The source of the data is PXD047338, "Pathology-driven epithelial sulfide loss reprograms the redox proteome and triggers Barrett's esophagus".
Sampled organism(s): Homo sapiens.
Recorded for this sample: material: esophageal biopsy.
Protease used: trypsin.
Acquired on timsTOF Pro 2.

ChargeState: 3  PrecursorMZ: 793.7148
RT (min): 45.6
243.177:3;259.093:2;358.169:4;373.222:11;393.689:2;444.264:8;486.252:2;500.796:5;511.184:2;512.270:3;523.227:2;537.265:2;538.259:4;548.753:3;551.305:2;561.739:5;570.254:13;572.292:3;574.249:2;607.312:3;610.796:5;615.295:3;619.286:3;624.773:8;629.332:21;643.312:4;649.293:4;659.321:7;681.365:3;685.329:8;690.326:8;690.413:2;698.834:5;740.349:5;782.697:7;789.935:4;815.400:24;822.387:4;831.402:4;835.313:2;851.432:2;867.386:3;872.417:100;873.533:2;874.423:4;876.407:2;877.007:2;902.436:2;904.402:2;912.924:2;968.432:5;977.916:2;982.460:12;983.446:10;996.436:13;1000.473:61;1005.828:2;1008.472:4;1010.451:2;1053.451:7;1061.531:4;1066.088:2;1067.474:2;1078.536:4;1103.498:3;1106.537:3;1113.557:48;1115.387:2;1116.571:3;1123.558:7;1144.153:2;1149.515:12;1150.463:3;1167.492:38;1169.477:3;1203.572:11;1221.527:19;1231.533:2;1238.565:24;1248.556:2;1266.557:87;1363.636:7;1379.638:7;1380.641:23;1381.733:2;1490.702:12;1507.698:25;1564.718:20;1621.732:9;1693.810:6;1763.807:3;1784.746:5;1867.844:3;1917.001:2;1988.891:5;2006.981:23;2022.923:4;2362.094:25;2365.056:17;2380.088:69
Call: EEVKEAYM(ox)GNVLQGGEGQAPTR - 99%
Modified residues: oxidation on M8 | Elemental formula: C99H159N29O37S | Calculated monoisotopic mass: 2378.1172 Da | Explained intensity: 57% | Backbone bonds with an ion: 15 of 21 | Species: Homo sapiens | Measured neutral mass: 2378.123 Da
Fragment annotation: 259.093 b2 | 373.222 y3 | 486.252 b4 | 511.184 internal EAYM(ox) | 615.295 b5 | 624.773 b11-H2O^2 | 629.332 y6 | 690.326 b12^2 | 815.400 y8 | 867.386 b16-NH3^2 | 872.417 y9 | 904.402 b17^2 | 968.432 b18^2 | 982.460 y10-H2O | 983.446 y10-NH3 | 996.436 b8 | 1000.473 y10 | 1053.451 b9 | 1103.498 b10-CH4SO | 1113.557 y11 | 1150.463 b10-NH3 | 1167.492 b10 | 1238.565 a11 | 1248.556 b11-H2O | 1266.557 b11 | 1379.638 b12 | 1507.698 b13 | 1564.718 b14 | 1621.732 b15 | 1988.891 b19-H2O